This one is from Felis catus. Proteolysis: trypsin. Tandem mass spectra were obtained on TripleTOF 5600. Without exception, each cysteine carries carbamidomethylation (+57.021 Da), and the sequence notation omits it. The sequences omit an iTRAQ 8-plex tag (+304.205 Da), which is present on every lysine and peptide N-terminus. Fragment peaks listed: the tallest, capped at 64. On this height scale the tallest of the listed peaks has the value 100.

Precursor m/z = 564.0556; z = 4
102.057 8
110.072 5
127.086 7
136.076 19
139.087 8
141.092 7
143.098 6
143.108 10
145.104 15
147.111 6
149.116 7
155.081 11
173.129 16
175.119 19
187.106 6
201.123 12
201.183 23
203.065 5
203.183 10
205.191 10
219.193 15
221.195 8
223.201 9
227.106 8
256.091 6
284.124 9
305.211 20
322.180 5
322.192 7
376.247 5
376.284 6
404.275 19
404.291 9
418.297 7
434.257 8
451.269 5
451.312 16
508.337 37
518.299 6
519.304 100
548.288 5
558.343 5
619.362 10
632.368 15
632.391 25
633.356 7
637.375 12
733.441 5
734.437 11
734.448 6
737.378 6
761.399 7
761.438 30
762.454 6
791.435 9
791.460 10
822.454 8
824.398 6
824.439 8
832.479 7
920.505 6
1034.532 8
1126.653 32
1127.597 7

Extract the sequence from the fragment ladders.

Since the precursor at m/z 564.0556 has charge 4+, its neutral mass is 2252.193 Da.

y series from the C-terminal end, starting value H2O + H+ (19.018):
y1 451.312: +432.294 = K(+304.21)
y2 508.337: +57.025 = G
y3 637.375: +129.038 = E
y4 734.437: +97.062 = P
y5 791.460: +57.023 = G
y6 920.505: +129.045 = E
Gap between the last y ion and the whole peptide (MH+): 1332.70 = residues not identified by this step

b fragments, read from the N-terminus, starting with one proton (1.007):
b1 404.275: +403.268 = V with the terminal +304.21
b2 519.304: +115.029 = D
b3 632.391: +113.087 = L/I
b4 761.438: +129.047 = E
b5 832.479: +71.041 = A
b7 1034.532: +202.053 = possibly D + S

Given the precursor mass, the b ion at 1034.532 and the y ion at 920.505 break bonds that are 299.17 apart: possibly L/I + W

Partial sequence: VDLEA[gap 202.053][gap 299.17]EGPEGK. L is written for L/I.

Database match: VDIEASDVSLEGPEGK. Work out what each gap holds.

- SD: calculated 202.059, observed 202.053
- VSL: calculated 299.185, observed 299.17
The whole peptide comes to 2252.200 Da, against 2252.193 measured.

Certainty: 99%
Labelled peaks: 284.124 internal EGP | 305.211 cleaved tag | 376.284 a1 | 404.275 b1 | 451.312 y1 | 508.337 y2 | 519.304 b2 | 619.362 y3-H2O | 632.391 b3 | 637.375 y3 | 733.441 a4 | 734.437 y4 | 761.438 b4 | 791.460 y5 | 832.479 b5 | 920.505 y6 | 1034.532 b7